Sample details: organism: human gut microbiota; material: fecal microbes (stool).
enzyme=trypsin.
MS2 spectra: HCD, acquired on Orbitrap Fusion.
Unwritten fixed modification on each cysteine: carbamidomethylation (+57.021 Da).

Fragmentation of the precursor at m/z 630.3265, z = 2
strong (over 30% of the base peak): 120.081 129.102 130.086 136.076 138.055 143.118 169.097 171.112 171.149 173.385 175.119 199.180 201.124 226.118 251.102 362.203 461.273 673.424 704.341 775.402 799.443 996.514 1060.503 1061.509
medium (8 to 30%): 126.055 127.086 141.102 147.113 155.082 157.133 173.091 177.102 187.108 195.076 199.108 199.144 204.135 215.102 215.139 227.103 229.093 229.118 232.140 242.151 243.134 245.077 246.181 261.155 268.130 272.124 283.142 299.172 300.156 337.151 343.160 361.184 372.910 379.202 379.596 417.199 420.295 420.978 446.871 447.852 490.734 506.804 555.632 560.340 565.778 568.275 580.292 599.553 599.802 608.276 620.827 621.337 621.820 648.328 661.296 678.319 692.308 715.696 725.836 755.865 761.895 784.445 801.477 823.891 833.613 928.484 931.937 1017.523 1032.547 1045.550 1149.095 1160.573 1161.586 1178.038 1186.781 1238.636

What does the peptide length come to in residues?
12 residues in total.

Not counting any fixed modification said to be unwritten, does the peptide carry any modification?
No.

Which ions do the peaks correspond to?
147.113 is y1 +K, 204.135 is y2 +G, 261.155 is y3 +G, 362.203 is y4 +T, 461.273 is y5 +V, 560.340 is y6 +V, 673.424 is y7 +L, 801.477 is y8 +Q, 1045.550 is y10 +DE, 1160.573 is y11 +D, 215.102 is b2 +VD, 129.102 is y1-H2O, 130.086 is y1-NH3, 187.108 is a2, 621.820 is precursor-NH3 2+, 1161.586 is y11 isotope

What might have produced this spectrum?
VDDEQLVVTGGK
Conf.: firm

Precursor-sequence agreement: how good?
m/z calculated: 630.3275. Resulting error: -1.6 ppm.

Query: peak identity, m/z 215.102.
Ion: b2. m/z: 215.102. Corresponds to the first 2 residues (VD), charge 1+.

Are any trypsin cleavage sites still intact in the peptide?
No missed cleavages.